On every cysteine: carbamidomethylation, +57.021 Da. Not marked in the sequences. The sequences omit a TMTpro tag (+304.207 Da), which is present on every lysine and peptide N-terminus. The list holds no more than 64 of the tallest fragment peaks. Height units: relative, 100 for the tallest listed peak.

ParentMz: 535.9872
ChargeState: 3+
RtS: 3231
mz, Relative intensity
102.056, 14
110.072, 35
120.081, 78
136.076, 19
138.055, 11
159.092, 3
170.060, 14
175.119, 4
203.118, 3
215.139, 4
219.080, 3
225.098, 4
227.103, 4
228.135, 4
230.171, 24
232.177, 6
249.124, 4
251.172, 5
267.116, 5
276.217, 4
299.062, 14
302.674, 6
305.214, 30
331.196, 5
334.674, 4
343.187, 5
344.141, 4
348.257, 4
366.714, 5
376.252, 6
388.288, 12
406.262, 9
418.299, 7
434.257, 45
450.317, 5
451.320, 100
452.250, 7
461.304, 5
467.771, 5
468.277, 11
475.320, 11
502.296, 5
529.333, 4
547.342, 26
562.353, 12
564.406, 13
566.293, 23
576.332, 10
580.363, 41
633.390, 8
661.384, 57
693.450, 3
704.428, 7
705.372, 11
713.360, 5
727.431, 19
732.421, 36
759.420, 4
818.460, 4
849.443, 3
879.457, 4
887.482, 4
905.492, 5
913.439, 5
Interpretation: GVDELSHLK
Probability: 99%
Molecular formula: C59[13C]14H122N14[15N]4O21; Monoisotopic mass: 1604.9383 Da; Explained intensity: 27%; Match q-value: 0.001; Neutral mass: 1604.940 Da
Annotated peaks: 102.056 immonium E, 110.072 immonium H, 305.214 intact tag, 451.320 y1, 461.304 b2, 564.406 y2, 576.332 b3, 705.372 b4, 818.460 b5, 887.482 b6-H2O, 905.492 b6

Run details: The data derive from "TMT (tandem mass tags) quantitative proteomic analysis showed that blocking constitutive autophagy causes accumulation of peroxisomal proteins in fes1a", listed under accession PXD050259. Derived from Arabidopsis thaliana. Recorded for this sample: material: seedlings; medium: MS solid medium. The peptides result from digestion with trypsin. Data were collected with HCD fragmentation on Q Exactive HF.